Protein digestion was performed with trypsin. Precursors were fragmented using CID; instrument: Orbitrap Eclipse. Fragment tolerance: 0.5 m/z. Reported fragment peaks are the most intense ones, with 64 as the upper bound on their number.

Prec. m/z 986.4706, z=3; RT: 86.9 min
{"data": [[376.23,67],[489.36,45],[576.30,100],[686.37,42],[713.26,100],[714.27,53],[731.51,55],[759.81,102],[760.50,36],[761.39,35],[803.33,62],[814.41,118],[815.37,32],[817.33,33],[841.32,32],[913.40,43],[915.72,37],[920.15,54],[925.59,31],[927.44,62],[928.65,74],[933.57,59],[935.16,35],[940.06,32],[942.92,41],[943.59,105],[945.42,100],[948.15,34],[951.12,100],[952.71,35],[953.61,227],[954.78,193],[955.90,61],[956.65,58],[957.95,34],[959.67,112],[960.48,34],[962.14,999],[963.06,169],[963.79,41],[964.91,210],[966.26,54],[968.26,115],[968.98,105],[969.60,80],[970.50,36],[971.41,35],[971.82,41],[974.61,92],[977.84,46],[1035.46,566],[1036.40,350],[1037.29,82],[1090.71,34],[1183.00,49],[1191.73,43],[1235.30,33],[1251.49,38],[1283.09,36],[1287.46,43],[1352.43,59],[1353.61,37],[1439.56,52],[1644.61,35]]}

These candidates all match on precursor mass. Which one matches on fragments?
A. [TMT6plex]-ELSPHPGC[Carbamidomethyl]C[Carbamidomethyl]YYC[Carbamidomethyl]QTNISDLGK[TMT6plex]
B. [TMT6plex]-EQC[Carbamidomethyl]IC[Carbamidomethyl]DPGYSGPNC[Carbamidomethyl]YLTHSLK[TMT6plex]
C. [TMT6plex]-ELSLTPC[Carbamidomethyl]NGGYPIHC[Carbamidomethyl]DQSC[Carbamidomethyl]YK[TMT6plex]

B fits best. Matching the b and y ions to the spectrum gives 2 for A, 19 for B and 3 for C.

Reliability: very high
Explained peaks:
y(1)	376.23
y(2)	489.36
y(3)	576.30
y(4)	713.26
y(5)	814.41
y(6)	927.44
y(10) 2+	731.51
y(11) 2+	759.81
y(12) 2+	803.33
y(14) 2+	913.40
y(15) 2+	962.14
b(6)	1035.46
b(9)	1352.43
b(10)	1439.56
y(15)-NH3 2+	953.61
y(4) iso1	714.27
y(5) iso1	815.37
b(6) iso1	1036.40
b(9) iso1	1353.61